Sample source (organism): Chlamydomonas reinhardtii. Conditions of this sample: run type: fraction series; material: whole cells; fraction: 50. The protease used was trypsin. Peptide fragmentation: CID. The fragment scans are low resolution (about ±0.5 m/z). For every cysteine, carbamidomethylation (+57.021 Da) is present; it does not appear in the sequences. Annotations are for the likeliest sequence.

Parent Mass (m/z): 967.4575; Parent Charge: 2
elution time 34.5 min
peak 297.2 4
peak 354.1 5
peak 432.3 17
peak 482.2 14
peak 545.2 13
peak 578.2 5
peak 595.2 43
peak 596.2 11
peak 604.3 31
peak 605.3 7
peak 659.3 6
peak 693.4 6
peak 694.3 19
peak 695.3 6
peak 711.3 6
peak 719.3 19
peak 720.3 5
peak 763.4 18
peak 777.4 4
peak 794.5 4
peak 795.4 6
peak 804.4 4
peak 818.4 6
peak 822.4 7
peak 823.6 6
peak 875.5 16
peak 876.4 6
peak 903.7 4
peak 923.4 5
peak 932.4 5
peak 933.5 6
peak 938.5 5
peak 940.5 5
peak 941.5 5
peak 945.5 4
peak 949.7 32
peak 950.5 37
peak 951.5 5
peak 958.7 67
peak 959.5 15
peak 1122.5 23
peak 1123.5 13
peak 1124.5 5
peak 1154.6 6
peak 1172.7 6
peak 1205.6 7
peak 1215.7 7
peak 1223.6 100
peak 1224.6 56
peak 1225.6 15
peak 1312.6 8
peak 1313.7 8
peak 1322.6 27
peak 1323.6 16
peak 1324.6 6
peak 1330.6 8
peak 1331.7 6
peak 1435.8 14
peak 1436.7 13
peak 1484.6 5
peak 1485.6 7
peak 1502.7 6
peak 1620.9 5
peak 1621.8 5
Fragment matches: 1223.6 is y12, 958.7 is p-H2O 2+, 1224.6 is y12 isotope, 595.2 is b6-NH3, 604.3 is y6, 1322.6 is y13, 1122.5 is y11, 694.3 is b7-NH3, 719.3 is y7, 432.3 is y4, 1323.6 is y13 isotope, 875.5 is y9, 1435.8 is y14, 482.2 is b5-NH3, 1436.7 is y14 isotope, 1123.5 is y11 isotope, 596.2 is b6-NH3 isotope, 1330.6 is b13, 1313.7 is b13-NH3, 1312.6 is b13-H2O, 605.3 is y6 isotope, 1205.6 is y12-H2O, 1215.7 is b12, 1485.6 is b15-NH3, 711.3 is b7, 1502.7 is b15, 693.4 is b7-H2O, 695.3 is b7-NH3 isotope, 818.4 is y8, 876.4 is y9 isotope, 1331.7 is b13 isotope, 795.4 is b8-NH3, 1620.9 is y16, 720.3 is y7 isotope, 354.1 is b4-NH3, 1484.6 is b15-H2O, 1621.8 is y16 isotope, 794.5 is b8-H2O, 297.2 is b3-NH3, 945.5 is y10-NH3, 903.7 is y18 2+
Ranking:
- QGQGQLVTCSGVDGDGSLR (99%)
PTMs: only the fixed ones; Formula: C76H128N26O31S; Calculated monoisotopic mass: 1932.8960 Da; Matched intensity: 74%; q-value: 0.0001; Measured neutral mass: 1932.900 Da